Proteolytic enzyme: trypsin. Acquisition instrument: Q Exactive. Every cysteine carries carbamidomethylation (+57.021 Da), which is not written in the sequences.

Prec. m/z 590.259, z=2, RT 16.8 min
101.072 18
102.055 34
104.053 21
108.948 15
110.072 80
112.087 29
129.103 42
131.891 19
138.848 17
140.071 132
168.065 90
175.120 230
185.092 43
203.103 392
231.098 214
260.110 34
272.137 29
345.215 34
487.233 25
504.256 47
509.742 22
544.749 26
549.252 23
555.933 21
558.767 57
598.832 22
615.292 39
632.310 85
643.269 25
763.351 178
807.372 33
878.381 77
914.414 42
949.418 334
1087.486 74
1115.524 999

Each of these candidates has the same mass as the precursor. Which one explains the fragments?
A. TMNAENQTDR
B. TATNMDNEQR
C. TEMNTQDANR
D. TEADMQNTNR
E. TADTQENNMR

TEADMQNTNR, listed as D. Match counts for b and y ions: 1 for A, 1 for B, 3 for C, 7 for D and 1 for E.

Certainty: secure
Peak labels: 175.120: y1, 504.256: y4, 632.310: y5, 763.351: y6, 878.381: y7, 949.418: y8, 231.098: b2, 272.137: y2-NH3, 615.292: y5-NH3, 203.103: a2, 260.110: MQ internal, 101.072: immonium Q, 102.055: immonium E, 104.053: immonium M, 112.087: immonium R-NH3